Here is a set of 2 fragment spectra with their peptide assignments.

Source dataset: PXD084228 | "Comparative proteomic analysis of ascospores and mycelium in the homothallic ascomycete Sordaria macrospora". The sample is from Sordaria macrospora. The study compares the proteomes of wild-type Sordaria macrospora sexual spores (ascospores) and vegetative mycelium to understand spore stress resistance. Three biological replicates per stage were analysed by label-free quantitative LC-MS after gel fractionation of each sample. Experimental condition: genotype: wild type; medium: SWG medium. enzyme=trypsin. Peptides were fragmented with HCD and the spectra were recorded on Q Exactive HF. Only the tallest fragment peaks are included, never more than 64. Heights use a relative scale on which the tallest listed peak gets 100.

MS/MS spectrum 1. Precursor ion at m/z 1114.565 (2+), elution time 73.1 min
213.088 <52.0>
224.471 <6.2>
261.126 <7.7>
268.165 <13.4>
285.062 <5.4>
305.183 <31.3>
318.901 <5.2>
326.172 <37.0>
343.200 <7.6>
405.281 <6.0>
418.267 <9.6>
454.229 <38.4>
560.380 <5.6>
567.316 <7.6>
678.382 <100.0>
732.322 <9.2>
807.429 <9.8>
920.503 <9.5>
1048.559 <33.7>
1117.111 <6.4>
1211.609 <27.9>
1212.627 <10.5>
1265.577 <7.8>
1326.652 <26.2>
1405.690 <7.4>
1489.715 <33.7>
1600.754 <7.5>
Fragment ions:
305.183	y3 +SAK
418.267	y4 +I
678.382	y6 +PY
807.429	y7 +E
920.503	y8 +L
1048.559	y10 +GA
1211.609	y11 +Y
1326.652	y12 +D
1489.715	y13 +Y
1600.754	y14-NH3
268.165	b3-H2O
213.088	int. PD
326.172	int. LPD
454.229	int. PDLQ
732.322	int. PDLQYD
Candidate: ATLPDLQYDYGALEPYISAK (very likely, 90%)
From protein: Superoxide dismutase (SMACR_05700, A0A8S8ZSY2)
Precursor neutral mass: 2227.115 Da

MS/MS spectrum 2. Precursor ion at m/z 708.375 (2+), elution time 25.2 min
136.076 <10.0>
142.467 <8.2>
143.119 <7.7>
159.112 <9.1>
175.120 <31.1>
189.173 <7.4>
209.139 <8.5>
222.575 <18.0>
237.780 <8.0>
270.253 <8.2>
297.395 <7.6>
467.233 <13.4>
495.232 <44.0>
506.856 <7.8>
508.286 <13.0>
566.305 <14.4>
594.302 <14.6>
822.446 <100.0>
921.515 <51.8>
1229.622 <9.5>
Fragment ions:
175.120	y1 +R
508.286	y4 +YAV
822.446	y7 +SQV
921.515	y8 +V
1229.622	y12
495.232	b6
594.302	b7 +V
159.112	a2
467.233	a6
566.305	a7
136.076	Imm-Y
Candidate: VSGGGHVSQVYAVR (very likely, 90%)
From protein: 40S ribosomal protein S16 (SMACR_04917, A0A8S8ZN42)
Precursor neutral mass: 1414.735 Da